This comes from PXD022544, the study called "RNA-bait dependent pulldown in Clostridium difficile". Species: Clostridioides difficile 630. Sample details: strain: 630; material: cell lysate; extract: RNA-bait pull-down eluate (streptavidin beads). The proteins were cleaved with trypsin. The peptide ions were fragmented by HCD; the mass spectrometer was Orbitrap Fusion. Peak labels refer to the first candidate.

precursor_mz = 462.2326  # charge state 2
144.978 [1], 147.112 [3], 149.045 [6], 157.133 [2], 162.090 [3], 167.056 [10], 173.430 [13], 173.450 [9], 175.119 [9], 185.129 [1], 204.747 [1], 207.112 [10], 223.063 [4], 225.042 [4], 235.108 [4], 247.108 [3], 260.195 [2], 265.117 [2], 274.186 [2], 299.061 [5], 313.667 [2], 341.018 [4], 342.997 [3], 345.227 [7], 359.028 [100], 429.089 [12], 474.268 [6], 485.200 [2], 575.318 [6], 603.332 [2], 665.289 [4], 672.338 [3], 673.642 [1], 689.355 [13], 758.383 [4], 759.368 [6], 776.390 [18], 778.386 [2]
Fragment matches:
175.12 y1
207.11 a2
235.11 b2
274.19 y2
345.23 y3
474.27 y4
575.32 y5
672.34 y6-17
689.36 y6
758.38 y7-18
759.37 y7-17
776.39 y7
Shortlist:
#1 FSNTEAVR [99%]
Theoretical neutral mass: 922.4508 Da
Error: -0.2 ppm
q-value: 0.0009
Protein: Carbamoyl phosphate synthase small chain (carA, Q181J1)
Organism: Clostridioides difficile
Order not fixed by the main ion series: none